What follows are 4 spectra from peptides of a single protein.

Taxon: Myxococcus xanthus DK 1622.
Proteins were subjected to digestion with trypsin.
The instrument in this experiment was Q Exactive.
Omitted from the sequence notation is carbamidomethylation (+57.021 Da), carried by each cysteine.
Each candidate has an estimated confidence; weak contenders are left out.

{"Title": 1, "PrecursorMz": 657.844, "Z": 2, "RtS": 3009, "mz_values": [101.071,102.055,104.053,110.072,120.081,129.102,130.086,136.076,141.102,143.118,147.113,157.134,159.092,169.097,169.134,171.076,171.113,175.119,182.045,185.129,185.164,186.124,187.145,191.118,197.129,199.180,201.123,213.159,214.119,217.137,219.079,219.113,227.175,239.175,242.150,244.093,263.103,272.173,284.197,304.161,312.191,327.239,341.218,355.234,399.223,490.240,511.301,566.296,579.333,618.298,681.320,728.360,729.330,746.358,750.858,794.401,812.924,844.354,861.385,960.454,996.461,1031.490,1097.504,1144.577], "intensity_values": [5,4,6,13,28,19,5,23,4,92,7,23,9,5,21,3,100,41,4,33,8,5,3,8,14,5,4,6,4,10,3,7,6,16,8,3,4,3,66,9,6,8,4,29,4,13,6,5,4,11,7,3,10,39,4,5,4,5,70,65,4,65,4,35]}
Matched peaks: 171.113 -> b2; 143.118 -> a2; 861.385 -> y6; 284.197 -> b3; 960.454 -> y7; 1031.490 -> y8; 175.119 -> y1; 746.358 -> y5; 1144.577 -> y9; 185.129 -> internal LA; 355.234 -> b4; 157.134 -> internal LA-CO; 490.240 -> y3; 618.298 -> y4; 729.330 -> y5-NH3; 159.092 -> Imm-W; 304.161 -> y2; 327.239 -> a4; 185.164 -> internal VL-CO; 213.159 -> internal VL; 844.354 -> y6-NH3; 101.071 -> Imm-Q; 399.223 -> internal LAVD; 102.055 -> Imm-E; 244.093 -> internal DQ
Call: AVLAVDQQWER
Confidence: confident

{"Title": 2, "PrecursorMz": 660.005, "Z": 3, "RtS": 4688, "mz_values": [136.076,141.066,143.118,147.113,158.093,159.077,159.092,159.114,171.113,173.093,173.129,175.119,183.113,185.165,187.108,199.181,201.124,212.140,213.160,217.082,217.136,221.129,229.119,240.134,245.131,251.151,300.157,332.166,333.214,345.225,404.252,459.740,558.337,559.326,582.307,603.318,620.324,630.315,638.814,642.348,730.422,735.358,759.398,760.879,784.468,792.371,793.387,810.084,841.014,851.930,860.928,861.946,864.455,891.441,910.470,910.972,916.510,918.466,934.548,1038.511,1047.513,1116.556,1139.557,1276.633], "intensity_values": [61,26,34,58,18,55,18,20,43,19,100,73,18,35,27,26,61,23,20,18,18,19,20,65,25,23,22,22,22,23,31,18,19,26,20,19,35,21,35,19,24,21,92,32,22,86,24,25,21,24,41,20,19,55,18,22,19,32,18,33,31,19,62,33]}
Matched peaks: 792.371 -> y8; 240.134 -> b3-H2O; 1139.557 -> y11; 147.113 -> y1; 891.441 -> y9; 159.077 -> b2; 860.928 -> y16++; 638.814 -> y12++; 620.324 -> y6; 1038.511 -> y10; 1276.633 -> y12; 760.879 -> y14++; 404.252 -> y4; 141.066 -> b2-H2O; 851.930 -> y16-H2O++; 332.166 -> internal SLM; 333.214 -> y3; 910.972 -> y17++ M+1; 735.358 -> y7; 910.470 -> y17++
Call: GTVSLMLHTFVGDSEASVK
Confidence: confident

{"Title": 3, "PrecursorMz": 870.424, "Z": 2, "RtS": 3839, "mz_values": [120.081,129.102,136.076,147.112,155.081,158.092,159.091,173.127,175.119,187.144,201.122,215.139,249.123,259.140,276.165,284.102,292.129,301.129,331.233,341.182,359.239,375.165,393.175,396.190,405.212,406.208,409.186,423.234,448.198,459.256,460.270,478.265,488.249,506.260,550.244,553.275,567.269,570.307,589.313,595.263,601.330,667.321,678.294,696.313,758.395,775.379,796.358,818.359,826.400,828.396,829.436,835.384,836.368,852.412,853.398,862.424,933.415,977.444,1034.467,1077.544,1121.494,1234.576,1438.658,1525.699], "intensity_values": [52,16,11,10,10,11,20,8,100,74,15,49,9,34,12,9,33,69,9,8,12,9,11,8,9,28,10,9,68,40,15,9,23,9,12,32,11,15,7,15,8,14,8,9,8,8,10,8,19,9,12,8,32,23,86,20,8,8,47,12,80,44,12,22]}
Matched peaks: 1121.494 -> y11; 187.144 -> a2; 120.081 -> Imm-F; 215.139 -> b2; 1034.467 -> y10; 1234.576 -> y12; 292.129 -> internal SGF; 488.249 -> b5-H2O; 1525.699 -> y15; 862.424 -> y8; 129.102 -> y1-H2O; 460.270 -> y4; 1438.658 -> y14; 147.112 -> y1; 506.260 -> b5; 331.233 -> y3; 478.265 -> a5; 405.212 -> internal LSGF; 601.330 -> b6-H2O; 341.182 -> b4-H2O; 775.379 -> y7; 977.444 -> y9; 589.313 -> y5
Call: TLSGFLSGDSGEEEALK
Confidence: confident

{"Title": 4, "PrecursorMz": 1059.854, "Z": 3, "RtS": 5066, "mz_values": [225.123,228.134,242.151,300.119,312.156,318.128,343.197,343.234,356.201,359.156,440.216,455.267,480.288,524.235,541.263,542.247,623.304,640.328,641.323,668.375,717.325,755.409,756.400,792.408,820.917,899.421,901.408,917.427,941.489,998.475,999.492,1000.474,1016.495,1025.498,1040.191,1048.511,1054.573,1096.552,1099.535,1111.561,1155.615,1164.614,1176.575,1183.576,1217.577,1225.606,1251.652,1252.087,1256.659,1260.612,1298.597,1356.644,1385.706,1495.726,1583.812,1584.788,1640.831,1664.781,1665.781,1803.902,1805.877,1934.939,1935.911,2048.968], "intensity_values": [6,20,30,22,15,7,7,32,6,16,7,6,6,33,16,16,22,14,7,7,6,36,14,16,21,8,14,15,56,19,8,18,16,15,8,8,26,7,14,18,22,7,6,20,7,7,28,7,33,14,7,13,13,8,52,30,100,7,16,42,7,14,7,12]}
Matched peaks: 1640.831 -> y15; 941.489 -> y8; 1583.812 -> y14; 1803.902 -> y16; 755.409 -> y7; 1256.659 -> y11; 343.234 -> y3; 242.151 -> b2; 1054.573 -> y9; 300.119 -> internal SET-H2O; 1155.615 -> y10; 820.917 -> y15++; 228.134 -> internal IN; 998.475 -> b10-H2O; 1111.561 -> b11-H2O; 541.263 -> b5-H2O; 792.408 -> y14++; 359.156 -> internal VSGD; 542.247 -> b5-NH3; 1016.495 -> b10; 312.156 -> b3-NH3; 917.427 -> b9; 1260.612 -> y23++; 640.328 -> b6-H2O; 1934.939 -> y17; 1385.706 -> y12; 1356.644 -> b13-H2O; 2048.968 -> y18; 899.421 -> b9-H2O; 440.216 -> b4-H2O; 1225.606 -> b12-H2O; 1252.087 -> y23-NH3++; 641.323 -> b6-NH3; 318.128 -> internal SET; 668.375 -> y6; 225.123 -> b2-NH3; 480.288 -> y4
Call: QLSETVSGDVINMYGPTETTIWSSTHPVK
Confidence: confident

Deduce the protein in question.
Non-ribosomal peptide synthetase (MXAN_2796, Q1D8L0).